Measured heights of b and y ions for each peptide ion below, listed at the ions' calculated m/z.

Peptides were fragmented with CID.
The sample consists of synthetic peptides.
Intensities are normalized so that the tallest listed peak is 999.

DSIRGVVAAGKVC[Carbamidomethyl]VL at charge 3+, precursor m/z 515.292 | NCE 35
[
(203.066 3) [b2]
(231.170 19) [y2]
(265.140 1) [b5++]
(314.674 11) [b6++]
(316.150 3) [b3]
(338.197 55) [y6++]
(364.208 52) [b7++]
(373.715 53) [y7++]
(391.201 33) [y3]
(399.727 185) [b8++]
(409.234 76) [y8++]
(435.246 303) [b9++]
(458.768 78) [y9++]
(463.756 23) [b10++]
(472.251 93) [b4]
(490.269 19) [y4]
(529.273 6) [b5]
(577.338 58) [b12++]
(614.863 20) [y12++]
(618.364 17) [y5]
(628.341 47) [b6]
(657.353 279) [b13++]
(671.405 24) [y13++]
(675.386 299) [y6]
(706.888 999) [b14++]
(714.921 16) [y14++]
(727.410 84) [b7]
(746.423 91) [y7]
(798.447 55) [b8]
(817.460 44) [y8]
(869.484 23) [b9]
(916.528 7) [y9]
(926.505 6) [b10]
(1054.600 1) [b11]
]

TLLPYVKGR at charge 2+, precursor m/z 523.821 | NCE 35
[
(175.119 10) [y1]
(215.139 293) [b2]
(230.156 2) [y4++]
(232.140 17) [y2]
(311.687 31) [y5++]
(328.223 90) [b3]
(360.214 580) [y6++]
(360.235 580) [y3]
(408.255 39) [b7++]
(416.756 557) [y7++]
(425.276 6) [b4]
(436.766 2) [b8++]
(459.304 64) [y4]
(473.298 23) [y8++]
(588.339 6) [b5]
(622.367 61) [y5]
(687.408 14) [b6]
(719.420 999) [y6]
(815.503 4) [b7]
(832.504 130) [y7]
(872.524 4) [b8]
(945.588 1) [y8]
]

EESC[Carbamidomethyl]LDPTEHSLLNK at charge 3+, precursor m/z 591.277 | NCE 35
[
(244.166 3) [y4++]
(259.092 12) [b2]
(261.156 4) [y2]
(346.124 2) [b3]
(356.211 4) [y6++]
(374.240 16) [y3]
(420.732 5) [y7++]
(471.256 26) [y8++]
(487.324 7) [y4]
(519.783 747) [y9++]
(574.356 13) [y5]
(577.296 999) [y10++]
(619.239 3) [b5]
(633.838 496) [y11++]
(643.254 1) [b11++]
(711.415 1) [y6]
(713.853 114) [y12++]
(734.266 30) [b6]
(756.338 6) [b13++]
(757.369 195) [y13++]
(813.359 2) [b14++]
(821.891 5) [y14++]
(831.319 1) [b7]
(840.457 3) [y7]
(1038.558 1) [y9]
(1061.409 1) [b9]
]

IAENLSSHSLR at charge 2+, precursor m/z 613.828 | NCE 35
[
(175.119 32) [y1]
(185.128 127) [b2]
(288.203 89) [y2]
(300.167 22) [y5++]
(314.171 50) [b3]
(375.235 188) [y3]
(400.225 90) [y7++]
(426.714 31) [b8++]
(428.214 190) [b4]
(457.246 263) [y8++]
(470.230 35) [b9++]
(512.294 536) [y4]
(521.767 575) [y9++]
(526.772 44) [b10++]
(541.298 184) [b5]
(557.286 647) [y10++]
(599.326 421) [y5]
(628.330 20) [b6]
(686.358 999) [y6]
(715.362 21) [b7]
(799.442 244) [y7]
(852.421 76) [b8]
(913.485 303) [y8]
(939.453 50) [b9]
(1042.528 211) [y9]
(1052.537 84) [b10]
(1113.565 34) [y10]
]

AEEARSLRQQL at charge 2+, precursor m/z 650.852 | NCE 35
[
(201.087 35) [b2]
(260.160 16) [y2]
(279.138 6) [b5++]
(329.206 5) [y5++]
(330.130 25) [b3]
(372.722 10) [y6++]
(379.196 11) [b7++]
(388.219 5) [y3]
(401.167 16) [b4]
(450.772 47) [y7++]
(457.246 111) [b8++]
(486.291 999) [y8++]
(521.275 105) [b9++]
(544.320 89) [y4]
(550.812 576) [y9++]
(557.268 97) [b5]
(585.305 116) [b10++]
(615.333 40) [y10++]
(644.300 8) [b6]
(657.404 40) [y5]
(744.436 137) [y6]
(757.384 70) [b7]
(900.537 6) [y7]
(913.485 40) [b8]
(1041.544 8) [b9]
(1100.617 2) [y9]
(1169.602 1) [b10]
]

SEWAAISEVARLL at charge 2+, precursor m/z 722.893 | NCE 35
[
(217.082 4) [b2]
(245.186 97) [y2]
(394.237 11) [y7++]
(401.287 201) [y3]
(403.161 27) [b3]
(472.324 123) [y4]
(474.198 29) [b4]
(486.298 17) [y9++]
(521.816 13) [y10++]
(545.235 70) [b5]
(571.393 65) [y5]
(600.804 999) [b11++]
(614.856 52) [y11++]
(657.346 576) [b12++]
(658.320 347) [b6]
(679.377 78) [y12++]
(700.435 214) [y6]
(745.352 32) [b7]
(787.467 162) [y7]
(874.394 31) [b8]
(900.551 76) [y8]
(971.588 47) [y9]
(973.463 88) [b9]
(1042.625 29) [y10]
(1044.500 149) [b10]
(1200.601 360) [b11]
(1228.705 6) [y11]
(1313.685 22) [b12]
(1357.747 1) [y12]
]